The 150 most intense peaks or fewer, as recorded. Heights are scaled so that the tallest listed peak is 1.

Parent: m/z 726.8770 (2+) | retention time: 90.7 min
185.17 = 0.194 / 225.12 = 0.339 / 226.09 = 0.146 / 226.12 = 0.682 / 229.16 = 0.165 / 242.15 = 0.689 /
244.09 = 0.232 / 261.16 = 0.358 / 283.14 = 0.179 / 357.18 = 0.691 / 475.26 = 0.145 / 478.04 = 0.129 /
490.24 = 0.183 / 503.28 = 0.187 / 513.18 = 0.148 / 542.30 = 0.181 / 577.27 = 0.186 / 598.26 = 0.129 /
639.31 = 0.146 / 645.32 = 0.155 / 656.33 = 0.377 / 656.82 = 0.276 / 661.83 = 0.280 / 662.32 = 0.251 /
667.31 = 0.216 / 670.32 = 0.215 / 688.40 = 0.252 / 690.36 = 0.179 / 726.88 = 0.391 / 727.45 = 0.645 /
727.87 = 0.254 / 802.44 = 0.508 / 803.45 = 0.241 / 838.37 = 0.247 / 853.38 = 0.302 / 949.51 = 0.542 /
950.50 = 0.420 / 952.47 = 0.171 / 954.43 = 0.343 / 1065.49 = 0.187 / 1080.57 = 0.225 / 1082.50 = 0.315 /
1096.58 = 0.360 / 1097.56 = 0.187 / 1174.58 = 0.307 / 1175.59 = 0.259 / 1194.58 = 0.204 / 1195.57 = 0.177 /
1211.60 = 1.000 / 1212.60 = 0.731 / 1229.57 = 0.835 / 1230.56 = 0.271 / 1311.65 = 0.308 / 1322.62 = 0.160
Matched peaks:
| m/z | ion |
|---|---|
| 261.16 | y(2) |
| 503.28 | y(4) |
| 688.40 | y(6) |
| 802.44 | y(7) |
| 949.51 | y(8) |
| 475.26 | y(8)++ |
| 1096.58 | y(9) |
| 1211.60 | y(10) |
| 242.15 | b(2) |
| 357.18 | b(3) |
| 1194.58 | y(10)-NH3 |
| 1322.62 | y(11)-NH3 |
| 661.83 | y(11)-NH3++ |
| 225.12 | b(2)-NH3 |
| 1174.58 | b(10)-H2O |
| 645.32 | b(11)-NH3++ |
| 726.88 | prec++ |
| 244.09 | int. QD |
| 803.45 | y(7) iso1 |
| 1175.59 | b(10)-H2O iso1 |
| 1212.60 | y(10) iso1 |
Best hit: LQDFFNGKELNK - 0.99
Modifications: none
Theoretical neutral mass: 1451.7409 Da
Mass error: -1.0 ppm
Matched intensity: 48%
Cleavages seen: 7 of 11
Stretches of unproven order: L1-Q2, G7-K8, E9-L10, N11-K12

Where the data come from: Source organism: Mus musculus. The peptides come from proteins digested with trypsin. Spectra were acquired by HCD fragmentation; the instrument was Orbitrap Exploris 480.